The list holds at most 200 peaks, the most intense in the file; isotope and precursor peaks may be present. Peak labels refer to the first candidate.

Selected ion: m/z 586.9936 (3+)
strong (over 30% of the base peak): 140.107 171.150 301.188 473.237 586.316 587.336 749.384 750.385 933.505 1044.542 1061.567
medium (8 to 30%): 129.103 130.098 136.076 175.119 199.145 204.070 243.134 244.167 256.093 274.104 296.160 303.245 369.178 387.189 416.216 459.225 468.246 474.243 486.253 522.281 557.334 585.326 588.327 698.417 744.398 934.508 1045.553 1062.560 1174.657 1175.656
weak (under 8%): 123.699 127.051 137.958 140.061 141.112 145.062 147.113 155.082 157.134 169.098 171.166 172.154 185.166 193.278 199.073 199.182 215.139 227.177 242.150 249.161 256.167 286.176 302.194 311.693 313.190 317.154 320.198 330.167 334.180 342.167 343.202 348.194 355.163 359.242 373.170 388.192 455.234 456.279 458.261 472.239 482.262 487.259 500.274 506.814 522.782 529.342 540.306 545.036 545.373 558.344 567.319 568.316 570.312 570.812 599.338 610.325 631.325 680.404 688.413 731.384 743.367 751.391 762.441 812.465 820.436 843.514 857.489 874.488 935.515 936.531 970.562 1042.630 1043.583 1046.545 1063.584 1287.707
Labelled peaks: y1 +K (147.113), y2 +P (244.167), y3 +G (301.188), y4 +D (416.216), y5 +G (473.237), y7 +YL (749.384), y8 +K[Propionyl] (933.505), y9 +Q (1061.567), y10 +I (1174.657), b2 +VV (199.145), b3 +G (256.167), b4 +S (343.202), b5 +E (472.239), b6 +L (585.326), b7 +I (698.417), y1-H2O (129.103), y6-H2O (568.316), y7-H2O (731.384), y9-NH3 (1044.542), y9-H2O++ (522.281), b6-H2O (567.319), b7-H2O (680.404), a2 (171.150), a6 (557.334), GS-H2O internal (127.051), GS internal (145.062), GP internal (155.082), LI-CO internal (199.182), EL-CO internal (215.139), LI internal (227.177), IQ internal (242.150), EL internal (243.134), GSE-H2O internal (256.093), GSE internal (274.104), QK[Propionyl] internal (313.190), K[Propionyl]Y-CO internal (320.198), SEL internal (330.167), K[Propionyl]Y internal (348.194), VGSE internal (373.170), GSEL internal (387.189), imm Y (136.076), a2 isotope (172.154), y3 isotope (302.194), GSEL internal isotope (388.192), y5 isotope (474.243), y9-H2O++ isotope (522.782), y7 isotope (750.385), y7 2nd isotope (751.391), y8 isotope (934.508), y8 2nd isotope (935.515), y9-NH3 isotope (1045.553), y10 isotope (1175.656)
Leading candidate: VVGSELIQK[Propionyl]YLGDGPK
Posterior probability: 0.90
Modified residues: propionylation on K9
Monoisotopic mass: 1757.9564 Da
Bond coverage: 13 of 15
Protein: 26S proteasome regulatory subunit 4 (PSMC1, P62191)
Residues: 250-265
Organism: Homo sapiens
Precursor neutral mass: 1757.959 Da

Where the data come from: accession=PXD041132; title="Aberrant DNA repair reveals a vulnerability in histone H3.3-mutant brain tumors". Species sampled: Homo sapiens. Experimental condition: strain: U2OS; material: cells (histone gel bands from total extract). Peptides were produced with trypsin as the protease. Precursors were fragmented using HCD; instrument: Q Exactive HF.